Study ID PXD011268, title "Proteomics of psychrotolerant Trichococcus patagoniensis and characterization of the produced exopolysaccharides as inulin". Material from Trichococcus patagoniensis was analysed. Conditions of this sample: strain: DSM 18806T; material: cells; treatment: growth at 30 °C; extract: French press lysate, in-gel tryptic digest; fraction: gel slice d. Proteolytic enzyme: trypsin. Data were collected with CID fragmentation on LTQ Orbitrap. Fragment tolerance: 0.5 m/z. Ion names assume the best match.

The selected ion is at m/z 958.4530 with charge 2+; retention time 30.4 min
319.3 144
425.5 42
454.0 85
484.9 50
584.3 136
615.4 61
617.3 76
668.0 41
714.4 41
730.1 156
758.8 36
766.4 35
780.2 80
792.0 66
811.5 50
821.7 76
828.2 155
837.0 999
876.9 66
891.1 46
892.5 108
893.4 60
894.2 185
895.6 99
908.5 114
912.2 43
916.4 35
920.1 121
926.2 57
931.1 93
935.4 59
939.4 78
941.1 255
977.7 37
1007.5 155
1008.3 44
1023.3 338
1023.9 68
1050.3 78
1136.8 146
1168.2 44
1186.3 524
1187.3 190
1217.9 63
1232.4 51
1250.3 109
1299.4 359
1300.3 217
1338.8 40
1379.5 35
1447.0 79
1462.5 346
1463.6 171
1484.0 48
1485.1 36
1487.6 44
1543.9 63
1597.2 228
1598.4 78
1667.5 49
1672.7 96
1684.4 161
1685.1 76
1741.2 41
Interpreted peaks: {"780.2": "y(7)", "908.5": "y(8)", "1023.3": "y(9)", "1186.3": "y(10)", "1299.4": "y(11)", "1462.5": "y(12)", "1672.7": "y(14)", "837.0": "y(14)^2", "454.0": "b(4)", "617.3": "b(5)", "730.1": "b(6)", "1250.3": "b(10)", "1684.4": "b(14)", "891.1": "y(8)-NH3", "1168.2": "y(10)-H2O", "1232.4": "b(10)-H2O", "1667.5": "b(14)-NH3", "1187.3": "y(10) M+1", "1300.3": "y(11) M+1", "1463.6": "y(12) M+1"}
Proposed peptide: DQPIYLYDQNSM(ox)LSGR [near certain]
Theoretical neutral mass: 1914.8782 Da; Error: +6.9 ppm; Matched intensity: 54%; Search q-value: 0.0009; Precursor neutral mass: 1914.891 Da; Stretches of unproven order: D1-Q2, P3-I4, S11-S14, G15-R16